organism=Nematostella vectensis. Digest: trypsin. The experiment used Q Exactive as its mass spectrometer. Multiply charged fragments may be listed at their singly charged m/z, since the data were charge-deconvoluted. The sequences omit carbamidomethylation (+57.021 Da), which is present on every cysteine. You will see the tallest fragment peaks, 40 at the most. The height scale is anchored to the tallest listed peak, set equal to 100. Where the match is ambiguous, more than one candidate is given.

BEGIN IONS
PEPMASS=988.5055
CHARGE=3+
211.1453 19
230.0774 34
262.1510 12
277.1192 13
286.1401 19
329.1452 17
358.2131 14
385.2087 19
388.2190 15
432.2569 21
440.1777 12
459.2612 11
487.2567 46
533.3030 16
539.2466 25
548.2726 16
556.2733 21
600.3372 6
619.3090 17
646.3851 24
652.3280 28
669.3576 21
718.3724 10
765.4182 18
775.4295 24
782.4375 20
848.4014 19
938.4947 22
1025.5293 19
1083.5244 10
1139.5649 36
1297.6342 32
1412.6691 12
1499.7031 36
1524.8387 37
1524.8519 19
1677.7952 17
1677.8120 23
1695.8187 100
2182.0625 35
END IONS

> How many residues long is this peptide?
Its length is 28 residues.

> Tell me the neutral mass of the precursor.
M = (m/z − 1.00728) × 3 = 2962.495 Da.

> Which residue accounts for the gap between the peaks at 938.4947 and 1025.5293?
The spacing of 87.0346 matches serine (S), whose residue mass is 87.0320.

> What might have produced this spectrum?
  DNVAGVLLPIFEPVSDGTNSYELTGLSR, probability 0.98

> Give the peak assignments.
262.1510 is y2; 432.2569 is y4; 533.3030 is y5; 646.3851 is y6; 775.4295 is y7; 388.2190 is y7^2; 938.4947 is y8; 1025.5293 is y9; 1139.5649 is y10; 1297.6342 is y12; 1412.6691 is y13; 1499.7031 is y14; 1695.8187 is y16; 2182.0625 is y20; 230.0774 is b2; 329.1452 is b3; 556.2733 is b6; 669.3576 is b7; 782.4375 is b8; 358.2131 is y3-NH3; 1677.8120 is y16-H2O; 440.1777 is b5-NH3; 539.2466 is b6-NH3; 652.3280 is b7-NH3; 765.4182 is b8-NH3; 211.1453 is internal-LP; 277.1192 is internal-FE; 487.2567 is internal-PIFE

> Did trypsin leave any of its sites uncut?
No missed sites.

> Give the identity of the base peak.
That peak, m/z 1695.8187, is y16: the last 16 residues (PVSDGTNSYELTGLSR), charge 1+.

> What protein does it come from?
V-type proton ATPase subunit D (NEMVEDRAFT_v1g104847, A7S4Z2), residues 98 to 125.